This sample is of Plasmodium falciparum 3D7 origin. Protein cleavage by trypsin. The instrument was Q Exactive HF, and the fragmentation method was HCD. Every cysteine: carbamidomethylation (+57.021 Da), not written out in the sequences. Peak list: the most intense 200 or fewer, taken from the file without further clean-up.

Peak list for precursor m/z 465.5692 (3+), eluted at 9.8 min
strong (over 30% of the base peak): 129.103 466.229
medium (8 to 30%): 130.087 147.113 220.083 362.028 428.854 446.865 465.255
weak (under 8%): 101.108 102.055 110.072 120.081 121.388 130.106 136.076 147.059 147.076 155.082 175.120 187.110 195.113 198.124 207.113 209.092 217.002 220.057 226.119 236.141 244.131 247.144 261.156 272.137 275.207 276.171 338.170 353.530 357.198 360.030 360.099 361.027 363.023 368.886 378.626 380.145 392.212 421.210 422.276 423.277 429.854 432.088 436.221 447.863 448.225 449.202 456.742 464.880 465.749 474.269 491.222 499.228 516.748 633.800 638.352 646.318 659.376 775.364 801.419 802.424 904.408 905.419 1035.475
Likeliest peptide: KSFKEEGDNVNK
Posterior probability: 0.99
Theoretical neutral mass: 1393.6838 Da | Cleavages seen: 9 of 11 | Species: Plasmodium falciparum
Peak identities: a1 (101.108), imm E (102.055), imm F (120.081), y1-18 (129.103), y1-17 (130.087), y1-18+i (130.106), y1 (147.113), b2-18 (198.124), y2-17 (244.131), y2 (261.156), y4 (474.269), y9(2+) (516.748), y11(2+) (633.800), y6 (646.318), y7 (775.364), y8 (904.408), y8+i (905.419), b9 (1035.475)